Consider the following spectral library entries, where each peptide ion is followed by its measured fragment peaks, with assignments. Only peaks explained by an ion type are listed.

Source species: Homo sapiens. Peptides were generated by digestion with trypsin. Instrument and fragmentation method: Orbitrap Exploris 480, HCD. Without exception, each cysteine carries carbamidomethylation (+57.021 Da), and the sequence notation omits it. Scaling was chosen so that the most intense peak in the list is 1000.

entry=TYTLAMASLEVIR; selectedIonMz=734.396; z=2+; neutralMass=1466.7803
| Peak m/z | Rel. Int. | Annotation |
| ----- | ----- | ----- |
| 136.076 | 665 | immonium Y |
| 175.119 | 501 | y1 |
| 237.124 | 822 | a2 |
| 265.118 | 447 | b2 |
| 288.203 | 125 | y2 |
| 348.155 | 385 | b3-H2O |
| 366.167 | 179 | b3 |
| 716.435 | 325 | y6 |
| 787.468 | 661 | y7 |
| 918.508 | 887 | y8 |
| 989.544 | 1000 | y9 |
| 1102.630 | 408 | y10 |
| 1203.678 | 614 | y11 |
END
ID confidence: 99%

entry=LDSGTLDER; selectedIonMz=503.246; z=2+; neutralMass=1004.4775
| Peak m/z | Rel. Int. | Annotation |
| ----- | ----- | ----- |
| 145.061 | 32 | int SG |
| 158.093 | 37 | y1-NH3 |
| 175.119 | 277 | y1 |
| 201.124 | 366 | a2 |
| 229.119 | 357 | b2 |
| 304.162 | 523 | y2 |
| 380.186 | 74 | y7-H2O 2+ |
| 419.190 | 107 | y3 |
| 532.272 | 120 | y4 |
| 633.322 | 138 | y5 |
| 690.342 | 213 | y6 |
| 759.365 | 85 | y7-H2O |
| 777.375 | 1000 | y7 |
| 874.392 | 136 | y8-H2O |
| 892.403 | 590 | y8 |
END
ID confidence: 99%

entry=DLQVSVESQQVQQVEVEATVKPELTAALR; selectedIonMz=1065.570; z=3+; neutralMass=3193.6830
| Peak m/z | Rel. Int. | Annotation |
| ----- | ----- | ----- |
| 175.119 | 124 | y1 |
| 201.124 | 408 | a2 |
| 229.118 | 359 | b2 |
| 316.151 | 106 | int SVE |
| 339.167 | 1000 | b3-H2O |
| 357.177 | 927 | b3 |
| 456.248 | 272 | b4 |
| 525.267 | 246 | b5-H2O |
| 543.275 | 187 | b5 |
| 624.331 | 170 | b6-H2O |
| 813.958 | 111 | y15 2+ |
| 870.505 | 783 | y8 |
| 991.549 | 205 | y18 2+ |
| 998.599 | 398 | y9 |
| 1097.648 | 99 | y10 |
| 1198.721 | 122 | y11 |
| 1199.718 | 165 | y11 M+1 |
| 1212.651 | 106 | y22 2+ |
| 1268.672 | 127 | y23-NH3 2+ |
| 1269.739 | 186 | y12 |
| 1277.177 | 197 | y23 2+ |
| 1370.235 | 110 | y25 2+ |
| 1398.810 | 267 | y13 |
| 1497.854 | 96 | y14 |
| 1498.861 | 149 | y14 M+1 |
| 1626.904 | 222 | y15 |
| 1725.984 | 111 | y16 |
| 1726.979 | 150 | y16 M+1 |
END
ID confidence: 99%

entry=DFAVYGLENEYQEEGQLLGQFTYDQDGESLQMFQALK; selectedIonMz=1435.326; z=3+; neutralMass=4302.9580
| Peak m/z | Rel. Int. | Annotation |
| ----- | ----- | ----- |
| 120.081 | 173 | immonium F |
| 129.102 | 255 | y1-H2O |
| 136.076 | 304 | immonium Y |
| 147.113 | 375 | y1 |
| 186.087 | 229 | int GQ |
| 235.108 | 200 | a2 |
| 244.093 | 180 | int EN |
| 260.196 | 189 | y2 |
| 263.104 | 539 | b2 |
| 299.170 | 176 | int GQL |
| 331.234 | 379 | y3 |
| 334.140 | 1000 | b3 |
| 433.209 | 412 | b4 |
| 459.294 | 362 | y4 |
| 606.362 | 406 | y5 |
| 653.295 | 116 | b6 |
| 737.405 | 528 | y6 |
| 766.377 | 343 | b7 |
| 865.458 | 299 | y7 |
| 895.418 | 206 | b8 |
| 978.545 | 208 | y8 |
| 1065.577 | 614 | y9 |
| 1121.484 | 127 | b10-NH3 |
| 1138.501 | 180 | b10 |
| 1194.625 | 123 | y10 |
| 1251.646 | 471 | y11 |
| 1301.555 | 127 | b11 |
| 1366.659 | 461 | y12 |
| 1429.645 | 225 | b12 |
| 1477.700 | 165 | y13-NH3 |
| 1494.725 | 301 | y13 |
| 1609.758 | 479 | y14 |
| 1772.804 | 305 | y15 |
| 1873.857 | 227 | y16 |
| 2020.933 | 206 | y17 |
| 2206.013 | 115 | y19 |
END
ID confidence: 99%